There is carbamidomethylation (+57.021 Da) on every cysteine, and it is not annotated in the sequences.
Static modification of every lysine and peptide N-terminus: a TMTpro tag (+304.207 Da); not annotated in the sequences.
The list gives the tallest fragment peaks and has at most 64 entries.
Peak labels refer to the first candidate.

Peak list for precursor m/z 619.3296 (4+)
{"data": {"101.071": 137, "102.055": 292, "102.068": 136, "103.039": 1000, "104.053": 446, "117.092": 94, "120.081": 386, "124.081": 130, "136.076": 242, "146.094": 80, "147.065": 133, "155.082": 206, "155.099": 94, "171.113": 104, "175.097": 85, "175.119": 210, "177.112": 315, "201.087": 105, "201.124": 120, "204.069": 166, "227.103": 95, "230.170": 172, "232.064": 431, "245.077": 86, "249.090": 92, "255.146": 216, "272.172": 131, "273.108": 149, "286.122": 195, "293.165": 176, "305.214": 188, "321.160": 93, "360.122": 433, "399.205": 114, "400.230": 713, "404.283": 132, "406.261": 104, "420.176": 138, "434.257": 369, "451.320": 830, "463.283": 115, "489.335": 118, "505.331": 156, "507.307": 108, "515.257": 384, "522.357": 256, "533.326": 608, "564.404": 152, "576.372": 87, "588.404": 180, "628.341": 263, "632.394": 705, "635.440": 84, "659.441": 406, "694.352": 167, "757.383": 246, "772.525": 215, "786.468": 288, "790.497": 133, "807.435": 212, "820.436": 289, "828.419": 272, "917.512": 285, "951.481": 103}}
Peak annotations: {"102.055": "imm. E", "104.053": "imm. M", "175.119": "y_1+", "255.146": "y_2-NH3+", "272.172": "y_2+", "286.122": "int(PGM)", "305.214": "cleaved tag", "399.205": "int(PGMI)", "400.230": "y_4+", "406.261": "a_1+", "434.257": "b_1+", "505.331": "a_2+", "515.257": "y_5+", "533.326": "b_2+", "628.341": "y_6+", "632.394": "b_3+", "757.383": "y_7+", "786.468": "b_5+", "828.419": "y_8+", "917.512": "b_6+"}
Sequences that fit:
- EVVPGMIVTGMEVAEIDGAPR (prob. 99%)
Modified residues: only the fixed ones
Elemental formula: C101[13C]7H181N25[15N]2O34S2
Mass error: +0.5 ppm
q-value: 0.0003
Protein match: Thiamine thiazole synthase, chloroplastic (THI1, Q38814)
Position in protein: 275-295
Taxon: Arabidopsis thaliana
Measured neutral mass: 2473.289 Da
Order taken from the database: P4-G5, I7-V13, G18-A19

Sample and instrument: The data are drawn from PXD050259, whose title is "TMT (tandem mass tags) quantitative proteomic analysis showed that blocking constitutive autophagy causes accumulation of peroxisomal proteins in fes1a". The biological source of the sample is Arabidopsis thaliana. Conditions of this sample: material: seedlings; medium: MS solid medium. The protein sample was treated with trypsin for digestion. Measured on Q Exactive HF (HCD).